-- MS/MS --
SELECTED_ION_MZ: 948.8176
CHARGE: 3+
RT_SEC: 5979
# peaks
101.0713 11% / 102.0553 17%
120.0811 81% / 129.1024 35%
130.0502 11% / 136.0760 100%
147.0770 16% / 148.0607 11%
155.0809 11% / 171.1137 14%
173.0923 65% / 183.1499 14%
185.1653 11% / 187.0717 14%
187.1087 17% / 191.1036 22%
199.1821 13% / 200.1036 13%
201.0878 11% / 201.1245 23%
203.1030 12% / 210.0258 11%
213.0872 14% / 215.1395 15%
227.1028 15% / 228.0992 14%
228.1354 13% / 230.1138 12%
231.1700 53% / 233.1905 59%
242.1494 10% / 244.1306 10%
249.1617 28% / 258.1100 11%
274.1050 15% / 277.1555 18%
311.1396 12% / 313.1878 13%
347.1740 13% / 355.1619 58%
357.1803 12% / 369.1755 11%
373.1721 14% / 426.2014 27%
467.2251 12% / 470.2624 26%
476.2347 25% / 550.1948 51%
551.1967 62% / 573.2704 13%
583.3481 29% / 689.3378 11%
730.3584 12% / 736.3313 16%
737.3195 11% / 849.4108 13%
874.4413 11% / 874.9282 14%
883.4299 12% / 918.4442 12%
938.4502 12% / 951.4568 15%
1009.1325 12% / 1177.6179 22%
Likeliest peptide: ETIKGFQM[Oxidation]ILSGELDSLPEQAFYLV
Estimated probability: 50%
Could also be: none close
Fragment ions: {"101.07": "Imm-Q", "102.06": "a1", "120.08": "Imm-F", "136.08": "Imm-Y", "203.10": "a2", "213.09": "b2-H2O", "231.17": "y2", "355.16": "internal-PEQ", "467.23": "b8-H2O²⁺", "476.23": "b8²⁺", "736.33": "internal-PEQAFY", "874.44": "b16-H2O²⁺", "874.93": "b16-NH3²⁺", "883.43": "b16²⁺", "951.46": "b8", "1177.62": "b10"}

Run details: Organism(s): Marchantia polymorpha. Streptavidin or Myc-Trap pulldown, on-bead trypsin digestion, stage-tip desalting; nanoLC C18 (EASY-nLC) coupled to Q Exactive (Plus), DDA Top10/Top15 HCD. Protein digestion was performed with trypsin. The measurements used Q Exactive as the mass spectrometer and HCD for fragmentation.